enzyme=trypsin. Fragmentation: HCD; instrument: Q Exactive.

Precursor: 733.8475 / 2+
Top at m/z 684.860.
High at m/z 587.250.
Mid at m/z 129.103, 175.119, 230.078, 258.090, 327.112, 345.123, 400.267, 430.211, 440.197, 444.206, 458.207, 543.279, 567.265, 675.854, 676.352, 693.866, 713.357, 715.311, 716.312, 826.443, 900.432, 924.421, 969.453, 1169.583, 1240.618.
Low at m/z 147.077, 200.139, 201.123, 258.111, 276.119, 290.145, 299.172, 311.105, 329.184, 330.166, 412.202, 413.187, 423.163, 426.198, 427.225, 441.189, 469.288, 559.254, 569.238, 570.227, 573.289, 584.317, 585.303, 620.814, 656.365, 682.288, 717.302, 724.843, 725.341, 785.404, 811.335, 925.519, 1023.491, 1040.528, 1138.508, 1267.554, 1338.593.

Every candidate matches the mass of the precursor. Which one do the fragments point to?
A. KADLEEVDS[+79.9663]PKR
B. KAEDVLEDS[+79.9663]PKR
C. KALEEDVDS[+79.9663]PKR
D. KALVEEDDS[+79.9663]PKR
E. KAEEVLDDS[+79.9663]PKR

Option B. The matched b and y ions number 9 for A, 17 for B, 9 for C, 9 for D and 11 for E.

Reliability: confident
Assigned peaks:
  175.119 y1
  200.139 b2
  329.184 b3
  400.267 y3
  426.198 b4-H2O
  444.206 b4
  469.288 y4-H3PO4
  543.279 b5
  567.265 y4
  584.317 y5-H3PO4
  620.814 y11-H3PO4++
  656.365 b6
  682.288 y5
  684.860 precursor-H3PO4++
  713.357 y6-H3PO4
  724.843 precursor-H2O++
  725.341 precursor-NH3++
  785.404 b7
  811.335 y6
  826.443 y7-H3PO4
  900.432 b8
  924.421 y7
  925.519 y8-H3PO4
  969.453 b9-H3PO4
  1023.491 y8
  1040.528 y9-H3PO4
  1138.508 y9
  1169.583 y10-H3PO4
  1240.618 y11-H3PO4
  1267.554 y10
  1338.593 y11